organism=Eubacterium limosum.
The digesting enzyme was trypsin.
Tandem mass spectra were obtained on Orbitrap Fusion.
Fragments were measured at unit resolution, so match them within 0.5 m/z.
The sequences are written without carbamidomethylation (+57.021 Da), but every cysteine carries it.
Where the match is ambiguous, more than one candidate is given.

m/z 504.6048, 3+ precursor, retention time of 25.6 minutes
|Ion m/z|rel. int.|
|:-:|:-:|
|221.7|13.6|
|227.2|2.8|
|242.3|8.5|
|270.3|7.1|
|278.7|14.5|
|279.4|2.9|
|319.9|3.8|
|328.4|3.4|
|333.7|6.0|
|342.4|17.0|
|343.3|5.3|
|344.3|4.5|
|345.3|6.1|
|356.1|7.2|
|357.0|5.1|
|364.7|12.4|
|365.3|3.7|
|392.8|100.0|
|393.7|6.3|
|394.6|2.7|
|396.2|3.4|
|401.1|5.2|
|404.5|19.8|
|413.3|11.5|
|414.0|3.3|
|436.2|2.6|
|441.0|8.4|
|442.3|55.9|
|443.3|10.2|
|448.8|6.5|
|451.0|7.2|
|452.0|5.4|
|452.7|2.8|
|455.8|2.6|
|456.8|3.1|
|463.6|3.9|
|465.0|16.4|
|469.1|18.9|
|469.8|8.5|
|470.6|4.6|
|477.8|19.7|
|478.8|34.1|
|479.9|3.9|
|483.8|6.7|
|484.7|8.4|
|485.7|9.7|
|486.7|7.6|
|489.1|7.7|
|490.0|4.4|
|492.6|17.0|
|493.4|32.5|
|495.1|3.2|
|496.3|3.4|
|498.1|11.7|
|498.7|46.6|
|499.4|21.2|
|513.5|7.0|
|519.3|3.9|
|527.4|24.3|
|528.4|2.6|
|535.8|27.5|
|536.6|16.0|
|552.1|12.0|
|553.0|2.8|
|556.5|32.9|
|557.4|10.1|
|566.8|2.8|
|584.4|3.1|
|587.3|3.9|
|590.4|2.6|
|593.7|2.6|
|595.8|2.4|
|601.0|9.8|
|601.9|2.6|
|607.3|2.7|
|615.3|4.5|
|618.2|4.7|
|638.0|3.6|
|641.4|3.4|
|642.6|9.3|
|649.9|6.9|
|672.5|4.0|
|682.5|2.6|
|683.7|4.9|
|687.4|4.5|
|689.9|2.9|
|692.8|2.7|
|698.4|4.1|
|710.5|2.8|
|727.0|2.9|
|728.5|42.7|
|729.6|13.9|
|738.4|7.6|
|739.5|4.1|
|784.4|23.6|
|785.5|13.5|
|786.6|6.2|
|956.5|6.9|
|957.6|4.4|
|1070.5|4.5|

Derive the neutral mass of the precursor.
Evaluating 3 × (m/z − 1.00728) gives 1510.793 Da.

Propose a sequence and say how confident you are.
KLDINGSPMNPVAR - confident

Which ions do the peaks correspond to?
392.8 (y7^2+), 442.3 (y4), 498.7 (prec-18^3+), 728.5 (b7), 478.8 (b9^2+), 556.5 (y5), 535.8 (b10^2+), 784.4 (y7), 404.5 (b8-18^2+), 465.0 (y9^2+), 278.7 (y5^2+), 729.6 (b7 M+1), 221.7 (y4^2+), 785.5 (y7 M+1), 364.7 (b7^2+), 413.3 (b8^2+), 443.3 (y4 M+1), 557.4 (y5 M+1), 469.8 (b9-18^2+), 242.3 (b2), 956.5 (b9), 345.3 (y3), 1070.5 (b10), 687.4 (y6), 957.6 (b9 M+1), 641.4 (b6)

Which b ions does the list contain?
b2, b6, b7, b8, b9 and b10.

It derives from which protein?
V-type ATP synthase beta chain (atpB, A0AAC9QWZ0), residues 108 to 121 (not unique: other genes encoding it, 1).